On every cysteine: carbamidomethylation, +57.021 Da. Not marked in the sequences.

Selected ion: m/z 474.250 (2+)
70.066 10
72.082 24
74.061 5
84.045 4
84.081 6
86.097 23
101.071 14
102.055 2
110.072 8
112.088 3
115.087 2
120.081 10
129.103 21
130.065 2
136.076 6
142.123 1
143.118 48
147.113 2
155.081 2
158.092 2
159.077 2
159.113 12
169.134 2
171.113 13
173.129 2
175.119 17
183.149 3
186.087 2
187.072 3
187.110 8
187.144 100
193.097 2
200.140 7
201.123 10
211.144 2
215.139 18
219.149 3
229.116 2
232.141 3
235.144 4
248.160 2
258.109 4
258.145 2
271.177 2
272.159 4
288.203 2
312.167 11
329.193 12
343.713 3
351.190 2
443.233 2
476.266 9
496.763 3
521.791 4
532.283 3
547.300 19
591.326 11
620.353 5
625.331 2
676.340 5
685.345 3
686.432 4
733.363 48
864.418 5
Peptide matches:
1. TLGEAFPGR (prob. 99%)
Modified residues: none
Formula: C42H66N12O13
Calculated mass: 946.4872 Da
Bonds covered: 7 of 8
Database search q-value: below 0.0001
Protein's organism: Frankia alni
Precursor neutral mass: 946.485 Da
Labelled peaks:
  70.066 immonium P
  74.061 a1
  84.045 immonium E-H2O
  86.097 immonium L/I
  102.055 immonium E
  112.088 immonium R-NH3
  120.081 immonium F
  143.118 internal LG-CO
  155.081 internal PG
  158.092 y1-NH3
  159.077 internal GE-CO
  171.113 internal LG
  175.119 y1
  187.072 internal GE
  187.144 a2
  215.139 b2
  232.141 y2
  258.109 internal GEA
  272.159 b3
  312.167 y3-NH3
  329.193 y3
  476.266 y4
  547.300 y5
  676.340 y6
  733.363 y7

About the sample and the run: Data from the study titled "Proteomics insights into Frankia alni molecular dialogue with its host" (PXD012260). Species of origin: Frankia alni ACN14a. The digesting enzyme was trypsin. The measurements were made on Q Exactive.